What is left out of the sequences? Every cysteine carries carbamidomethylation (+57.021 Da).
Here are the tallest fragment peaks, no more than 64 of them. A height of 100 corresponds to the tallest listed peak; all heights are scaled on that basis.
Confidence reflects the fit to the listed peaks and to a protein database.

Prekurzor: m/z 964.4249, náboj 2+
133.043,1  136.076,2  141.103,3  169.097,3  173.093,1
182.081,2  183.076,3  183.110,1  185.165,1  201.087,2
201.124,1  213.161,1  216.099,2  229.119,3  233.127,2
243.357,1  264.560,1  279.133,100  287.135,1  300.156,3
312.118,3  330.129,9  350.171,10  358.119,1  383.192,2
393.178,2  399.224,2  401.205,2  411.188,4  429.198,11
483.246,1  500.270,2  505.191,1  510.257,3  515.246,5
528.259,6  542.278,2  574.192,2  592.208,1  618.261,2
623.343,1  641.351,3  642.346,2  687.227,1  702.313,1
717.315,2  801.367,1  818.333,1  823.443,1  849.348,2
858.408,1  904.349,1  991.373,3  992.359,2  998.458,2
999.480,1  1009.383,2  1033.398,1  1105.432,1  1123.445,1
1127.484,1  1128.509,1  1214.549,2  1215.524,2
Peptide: EAEVVLCGGTESMSQAPY (99%)
PTMs: only the fixed ones | Formula: C80H126N20O31S2 | Monoisotopic mass: 1926.8339 Da | Explained intensity: 74% | From protein: 3-ketoacyl-CoA thiolase, mitochondrial (ACAA2, P42765) | Residues whose order the peaks leave open: E1-A2, V5-L6, C7-G8, G9-Q15
Fragment ions: 279.133 -> y2, 429.198 -> b4, 350.171 -> y3, 330.129 -> b3, 411.188 -> b4-H2O, 312.118 -> b3-H2O, 183.076 -> b2-H2O, 641.351 -> b6, 169.097 -> int AP, 229.119 -> int EV, 510.257 -> b5-H2O, 141.103 -> int AP-CO, 300.156 -> int AEV, 216.099 -> int SQ, 136.076 -> imm. Y, 201.087 -> b2, 182.081 -> y1, 401.205 -> a4, 998.458 -> b10-H2O, 399.224 -> int AEVV, 185.165 -> int VL-CO, 623.343 -> b6-H2O, 133.043 -> imm. C(cam), 287.135 -> int SQA, 173.093 -> a2, 201.124 -> int EV-CO, 858.408 -> b8, 213.161 -> int VL

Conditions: The sample material stems from Homo sapiens. Sample details: material: laser-microdissected kidney biopsy tissue (FFPE); clinical group: idiopathic nephrotic syndrome. The proteins were cleaved with trypsin. Setup: Orbitrap Exploris 480, HCD.